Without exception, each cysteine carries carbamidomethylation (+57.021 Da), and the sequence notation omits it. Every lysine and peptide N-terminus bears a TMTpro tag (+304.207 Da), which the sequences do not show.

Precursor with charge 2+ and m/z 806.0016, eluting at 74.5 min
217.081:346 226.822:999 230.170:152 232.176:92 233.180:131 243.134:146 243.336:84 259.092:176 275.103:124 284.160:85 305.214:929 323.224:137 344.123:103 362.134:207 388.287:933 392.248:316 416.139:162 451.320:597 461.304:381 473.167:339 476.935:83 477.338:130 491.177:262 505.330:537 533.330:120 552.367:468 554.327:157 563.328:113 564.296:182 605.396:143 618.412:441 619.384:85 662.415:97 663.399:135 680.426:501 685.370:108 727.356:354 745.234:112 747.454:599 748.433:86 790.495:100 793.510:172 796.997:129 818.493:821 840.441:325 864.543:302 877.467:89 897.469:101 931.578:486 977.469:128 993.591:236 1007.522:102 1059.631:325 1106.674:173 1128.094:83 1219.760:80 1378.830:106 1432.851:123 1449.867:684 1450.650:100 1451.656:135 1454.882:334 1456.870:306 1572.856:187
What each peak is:
mz,ion
451.320,y1
552.367,y2
680.426,y3
793.510,y4
864.543,y5
993.591,y6
1106.674,y7
1219.760,y8
392.248,b1
505.330,b2
618.412,b3
747.454,b4
818.493,b5
931.578,b6
1059.631,b7
662.415,y3-H2O
663.399,y3-NH3
477.338,a2
790.495,a5
796.997,prec-H2O++
305.214,intact tag
Proposed sequence: SIIEAIQTK
Match confidence: 0.99
Modified residues: only the fixed ones
Molecular formula: C60[13C]14H129N13[15N]4O21
Theoretical neutral mass: 1609.9900 Da
Mass error: -0.8 ppm
Matched intensity: 45%
Cleavages seen: 8 of 8
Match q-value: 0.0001
Organism: Bdellovibrio bacteriovorus
Measured neutral mass: 1609.989 Da
Stretches of unproven order: none

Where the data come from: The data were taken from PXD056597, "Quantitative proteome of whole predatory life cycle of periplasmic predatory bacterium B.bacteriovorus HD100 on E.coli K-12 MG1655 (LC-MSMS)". Sample organism: Bdellovibrio bacteriovorus HD100. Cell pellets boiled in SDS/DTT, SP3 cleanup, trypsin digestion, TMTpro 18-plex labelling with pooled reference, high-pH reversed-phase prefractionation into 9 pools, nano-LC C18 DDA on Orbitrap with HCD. Conditions of this sample: strain: HD100 and K-12 MG1655; material: cell pellet; genotype: wild type; medium: Ca/HEPES buffer. The protease used was trypsin. The instrument used was Orbitrap Fusion Lumos.